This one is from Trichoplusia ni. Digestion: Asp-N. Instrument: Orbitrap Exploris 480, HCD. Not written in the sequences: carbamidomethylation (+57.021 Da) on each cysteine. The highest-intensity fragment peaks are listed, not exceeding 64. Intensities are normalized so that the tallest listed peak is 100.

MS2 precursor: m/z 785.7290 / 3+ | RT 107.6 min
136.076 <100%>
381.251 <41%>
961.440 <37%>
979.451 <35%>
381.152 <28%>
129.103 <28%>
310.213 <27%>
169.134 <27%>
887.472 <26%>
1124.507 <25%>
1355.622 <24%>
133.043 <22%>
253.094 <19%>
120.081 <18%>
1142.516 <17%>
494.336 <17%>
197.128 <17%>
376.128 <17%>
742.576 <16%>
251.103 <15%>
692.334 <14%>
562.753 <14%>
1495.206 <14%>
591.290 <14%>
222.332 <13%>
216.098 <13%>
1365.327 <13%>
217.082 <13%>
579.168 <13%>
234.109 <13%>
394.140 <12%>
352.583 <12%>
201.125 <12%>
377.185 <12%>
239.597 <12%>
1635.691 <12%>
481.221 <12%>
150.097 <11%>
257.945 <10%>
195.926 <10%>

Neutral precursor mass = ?
Take the m/z, subtract 1.00728, multiply what remains by 3, and you get 2354.165 Da.

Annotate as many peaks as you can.
234.109	y2 +NT
394.140	y3 +C
887.472	y8
253.094	b2 +DH
381.152	b3 +Q
591.290	b5 +PI
692.334	b6 +T
979.451	b9 +EAS
1142.516	b10 +Y
1355.622	b12 +VN
216.098	y2-18
217.082	y2-17
376.128	y3-18
961.440	b9-18
481.221	b9-18^2+
1124.507	b10-18
562.753	b10-18^2+
169.134	internal PV-28
197.128	internal PV
251.103	internal SY
310.213	internal IPV
377.185	internal YVN
381.251	internal PVIA
494.336	internal PVIAL
133.043	imm(C(cam))
136.076	imm(Y)

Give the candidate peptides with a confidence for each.
DHQPITEASYVNIPVIALCNT
Reliability: near certain, 99%

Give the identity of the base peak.
m/z 136.076 is identified as imm(Y), representing the immonium ion of tyrosine.

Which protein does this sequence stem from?
Small ribosomal subunit protein uS2 (LOC113492011, A0A7E5V9W6), residues 130 to 150.

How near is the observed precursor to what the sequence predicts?
The calculated m/z comes out at 785.7265, for an error of +3.2 ppm.